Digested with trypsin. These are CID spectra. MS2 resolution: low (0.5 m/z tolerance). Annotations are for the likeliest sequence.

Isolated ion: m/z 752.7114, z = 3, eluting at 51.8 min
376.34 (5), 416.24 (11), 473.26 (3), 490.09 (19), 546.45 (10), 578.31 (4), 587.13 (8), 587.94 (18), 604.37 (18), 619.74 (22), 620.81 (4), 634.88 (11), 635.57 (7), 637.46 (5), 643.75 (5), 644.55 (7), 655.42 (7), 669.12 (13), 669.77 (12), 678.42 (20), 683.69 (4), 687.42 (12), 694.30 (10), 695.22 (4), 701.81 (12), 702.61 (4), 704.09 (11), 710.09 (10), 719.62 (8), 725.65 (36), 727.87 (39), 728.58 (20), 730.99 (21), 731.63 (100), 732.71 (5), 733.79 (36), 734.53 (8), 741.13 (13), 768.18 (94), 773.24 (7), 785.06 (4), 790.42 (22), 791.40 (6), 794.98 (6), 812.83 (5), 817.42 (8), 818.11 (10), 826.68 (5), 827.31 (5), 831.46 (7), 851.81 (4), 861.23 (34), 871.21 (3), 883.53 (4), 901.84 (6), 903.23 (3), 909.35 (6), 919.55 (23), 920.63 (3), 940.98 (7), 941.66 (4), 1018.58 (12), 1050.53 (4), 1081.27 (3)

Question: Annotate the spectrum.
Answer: 376.34 is y1 +K(tmt); 604.37 is y3 +NN; 790.42 is y4 +W; 919.55 is y5 +E; 1018.58 is y6 +V; 694.30 is b4; 831.46 is b5 +H; 416.24 is b5 2+; 546.45 is b7 2+ +M(ox)L; 619.74 is b8 2+ +M(ox); 669.77 is b9 2+ +V; 733.79 is b10 2+ +E; 940.98 is b13 2+ +WNN; 473.26 is y2-NH3; 818.11 is b11-H2O 2+; 695.22 is b4 iso1; 791.40 is y4 iso1; 920.63 is y5 iso1

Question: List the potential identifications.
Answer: {"(tmt)-TFTDHM(ox)LM(ox)VEWNNK(tmt)": "99%"}